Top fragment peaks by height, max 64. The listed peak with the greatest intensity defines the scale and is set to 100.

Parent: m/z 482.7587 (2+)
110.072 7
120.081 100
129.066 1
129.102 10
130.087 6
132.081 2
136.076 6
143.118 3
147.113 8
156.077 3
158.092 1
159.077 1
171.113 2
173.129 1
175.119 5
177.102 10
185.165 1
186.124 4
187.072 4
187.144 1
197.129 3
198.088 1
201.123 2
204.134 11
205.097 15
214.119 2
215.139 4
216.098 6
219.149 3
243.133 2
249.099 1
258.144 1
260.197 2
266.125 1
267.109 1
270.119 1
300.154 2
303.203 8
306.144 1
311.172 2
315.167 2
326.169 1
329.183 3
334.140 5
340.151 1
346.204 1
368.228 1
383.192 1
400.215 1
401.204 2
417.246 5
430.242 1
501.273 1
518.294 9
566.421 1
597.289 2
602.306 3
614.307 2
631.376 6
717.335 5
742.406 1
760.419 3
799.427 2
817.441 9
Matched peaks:
- y1+, 147.113
- y2+, 204.134
- y3+, 303.203
- y4+, 417.246
- y5+, 518.294
- y6+, 631.376
- y7+, 760.419
- y8+, 817.441
- b2+, 205.097
- b3+, 334.140
- y1-H2O+, 129.102
- y1-NH3+, 130.087
- y2-H2O+, 186.124
- y4-NH3+, 400.215
- y7-H2O+, 742.406
- y8-H2O+, 799.427
- a2+, 177.102
- a3+, 306.144
- GE-CO internal, 159.077
- GE internal, 187.072
- LT-CO internal, 187.144
- LT-H2O internal, 197.129
- TN-H2O internal, 198.088
- NV internal, 214.119
- LT internal, 215.139
- TN internal, 216.098
- EL internal, 243.133
- GEL internal, 300.154
- LTN-H2O internal, 311.172
- TNV internal, 315.167
- LTN internal, 329.183
- GELT internal, 401.204
- immonium F, 120.081
Likeliest peptide: FGELTNVGK
How sure: 99%
Formula: C43H69N11O14
Mass error: +0.3 ppm
Backbone bonds with an ion: 8 of 8

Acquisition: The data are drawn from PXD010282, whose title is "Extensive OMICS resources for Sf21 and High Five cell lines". Species listed for the study: Spodoptera frugiperda and Trichoplusia ni. Cell pellets lysed by sonication in RapiGest, reduced/alkylated, TCA precipitated, LysC/trypsin digested, HLB desalted, offline high-pH RP fractionation into 10 pooled fractions; nanoLC-MS/MS DDA HCD on Orbitrap Fusion Lumos. The sample: strain: Sf21; material: cells; extract: tryptic peptides, high pH reversed-phase prefractionated; method: MaxQuant Andromeda peak list, HCD FTMS. The peptides come from proteins digested with trypsin. Note that fragments of known charge are reported as if singly charged.